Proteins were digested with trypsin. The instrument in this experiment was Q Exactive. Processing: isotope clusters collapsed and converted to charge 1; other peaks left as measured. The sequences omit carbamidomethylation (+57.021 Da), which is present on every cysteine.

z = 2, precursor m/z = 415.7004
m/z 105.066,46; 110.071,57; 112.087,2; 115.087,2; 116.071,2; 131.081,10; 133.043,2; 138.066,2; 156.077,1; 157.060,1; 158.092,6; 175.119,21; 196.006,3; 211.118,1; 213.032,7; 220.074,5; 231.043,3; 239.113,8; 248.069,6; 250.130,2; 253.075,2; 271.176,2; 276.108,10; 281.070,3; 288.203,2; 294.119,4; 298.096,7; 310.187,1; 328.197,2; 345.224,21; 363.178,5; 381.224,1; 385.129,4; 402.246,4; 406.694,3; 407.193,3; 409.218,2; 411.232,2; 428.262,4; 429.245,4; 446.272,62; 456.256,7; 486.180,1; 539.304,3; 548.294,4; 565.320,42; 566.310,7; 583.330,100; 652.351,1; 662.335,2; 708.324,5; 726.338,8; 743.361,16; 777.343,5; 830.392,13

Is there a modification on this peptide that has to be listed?
No modification to report.

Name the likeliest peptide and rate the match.
1) SCHTGLR [confident]

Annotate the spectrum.
H immonium 110.071, R-NH3 immonium 112.087, C(cam) immonium 133.043, y1-NH3+ 158.092, y1+ 175.119, internal-HT-CO 211.118, a2+ 220.074, internal-HT 239.113, b2+ 248.069, y2-NH3+ 271.176, y2+ 288.203, internal-CH 298.096, y3-NH3+ 328.197, y3+ 345.224, y6-H2O++ 363.178, b3+ 385.129, prec-H2O++ 406.694, internal-HTGL 409.218, y4-H2O+ 428.262, y4-NH3+ 429.245, y4+ 446.272, b4+ 486.180, y5-H2O+ 565.320, y5+ 583.330, y6-NH3+ 726.338, y6+ 743.361, prec+ 830.392

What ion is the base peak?
It is y5+ at m/z 583.330: the last 5 residues (HTGLR), charge 1+.

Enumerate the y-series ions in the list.
y1, y2, y3, y4, y5 and y6.

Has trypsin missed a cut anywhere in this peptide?
Zero missed sites.